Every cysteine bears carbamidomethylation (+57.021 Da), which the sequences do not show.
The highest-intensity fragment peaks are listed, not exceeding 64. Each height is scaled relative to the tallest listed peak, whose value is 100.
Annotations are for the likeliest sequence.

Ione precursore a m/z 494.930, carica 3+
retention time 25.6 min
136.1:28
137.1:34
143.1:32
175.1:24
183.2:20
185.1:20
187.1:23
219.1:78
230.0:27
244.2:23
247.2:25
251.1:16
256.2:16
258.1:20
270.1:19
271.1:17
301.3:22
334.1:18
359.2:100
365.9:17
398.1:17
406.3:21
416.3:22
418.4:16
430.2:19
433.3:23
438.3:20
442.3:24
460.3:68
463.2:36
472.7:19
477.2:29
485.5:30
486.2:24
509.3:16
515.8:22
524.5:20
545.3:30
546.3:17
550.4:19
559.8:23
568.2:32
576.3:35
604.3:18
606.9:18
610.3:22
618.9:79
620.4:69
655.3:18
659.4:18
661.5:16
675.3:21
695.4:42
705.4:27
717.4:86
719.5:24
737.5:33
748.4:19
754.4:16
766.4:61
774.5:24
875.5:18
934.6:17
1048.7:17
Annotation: y2 +DK[Label:13C(6)15N(2)] 270.1 | y3 +K[Label:13C(6)15N(2)] 406.3 | y4 +G 463.2 | y5 +L 576.3 | y6 +E 705.4 | y8 +TQ 934.6 | y9 +N 1048.7 | y10^2+ +S 568.2 | y11^2+ +T 618.9 | b2 +FV 247.2 | y1-H2O 137.1 | a2 219.1
Possible identities: {"FVTSNTQELGK[Label:13C(6)15N(2)]DK[Label:13C(6)15N(2)]": "99%"}
PTMs: a heavy SILAC label on K11 and a heavy SILAC label on K13; Calculated monoisotopic mass: 1481.7697 Da; Explained intensity: 23%; Cleavages seen: 9 of 12; Order taken from the database: F1-V2, T6-Q7, D12-K13

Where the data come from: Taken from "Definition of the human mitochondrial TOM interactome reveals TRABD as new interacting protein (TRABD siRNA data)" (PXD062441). Derived from Homo sapiens. The sample: strain: HEK293 Flp-In T-REx; material: whole cell lysate; medium: SILAC DMEM high glucose with 10% dialyzed FBS; time: 72 h after siRNA transfection; silac mix: TRABD siRNA versus non-targeting siRNA. Proteolysis: trypsin. Fragment spectra were generated by HCD and measured on Orbitrap Ascend. Expect fragment mass errors of up to 0.5 m/z.